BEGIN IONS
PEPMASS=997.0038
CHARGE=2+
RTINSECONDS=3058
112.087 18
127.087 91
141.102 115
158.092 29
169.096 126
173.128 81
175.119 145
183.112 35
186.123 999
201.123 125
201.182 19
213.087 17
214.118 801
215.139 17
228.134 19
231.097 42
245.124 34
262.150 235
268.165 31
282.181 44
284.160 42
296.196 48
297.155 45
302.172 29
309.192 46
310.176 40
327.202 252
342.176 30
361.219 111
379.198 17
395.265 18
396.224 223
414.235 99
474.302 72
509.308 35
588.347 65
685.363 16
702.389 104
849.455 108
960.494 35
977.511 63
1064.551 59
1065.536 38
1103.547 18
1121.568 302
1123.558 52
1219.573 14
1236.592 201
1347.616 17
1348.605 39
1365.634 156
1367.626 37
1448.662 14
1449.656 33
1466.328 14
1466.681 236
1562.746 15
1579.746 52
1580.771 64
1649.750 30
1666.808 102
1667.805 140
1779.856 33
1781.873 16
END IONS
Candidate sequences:
- NVLSLTEDGSQFNNLVSR (very high, 99%)
Mods: none
Chemical formula: C84H137N25O31
Monoisotopic mass: 1991.9912 Da
Mass error: +0.9 ppm
Backbone bonds with an ion: 16 of 17
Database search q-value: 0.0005
Source protein: Integrin beta (ITGB1, A0A344UYH3)
Residues: 205-222
Peaks accounted for: {"immonium R-NH3": 112.087, "y(1)-NH3": 158.092, "int. LS-CO": 173.128, "y(1)": 175.119, "int. LS-H2O": 183.112, "a(2)": 186.123, "int. LS": 201.123, "int. TE-H2O": 213.087, "b(2)": 214.118, "int. LT": 215.139, "int. NL": 228.134, "int. TE": 231.097, "y(2)-NH3": 245.124, "y(2)": 262.150, "int. SLT-H2O": 284.160, "int. SLT": 302.172, "b(3)-H2O": 309.192, "b(3)-NH3": 310.176, "b(3)": 327.202, "int. NNL": 342.176, "y(3)": 361.219, "b(4)-H2O": 396.224, "b(4)": 414.235, "y(4)": 474.302, "b(5)-H2O": 509.308, "y(5)": 588.347, "y(6)-NH3": 685.363, "y(6)": 702.389, "y(7)": 849.455, "y(8)-NH3": 960.494, "y(8)": 977.511, "y(9)": 1064.551, "y(10)-H2O": 1103.547, "y(10)": 1121.568, "y(11)-NH3": 1219.573, "y(11)": 1236.592, "y(12)-H2O": 1347.616, "y(12)-NH3": 1348.605, "y(12)": 1365.634, "y(13)-H2O": 1448.662, "y(13)-NH3": 1449.656, "y(13)": 1466.681, "y(14)-NH3": 1562.746, "y(15)": 1666.808, "y(15) M+1": 1667.805}

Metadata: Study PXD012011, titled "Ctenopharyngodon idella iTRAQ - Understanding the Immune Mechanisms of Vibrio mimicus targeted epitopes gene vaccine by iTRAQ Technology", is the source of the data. The sample was obtained from Ctenopharyngodon idella. Proteins were digested with trypsin. The measurements were made on Q Exactive.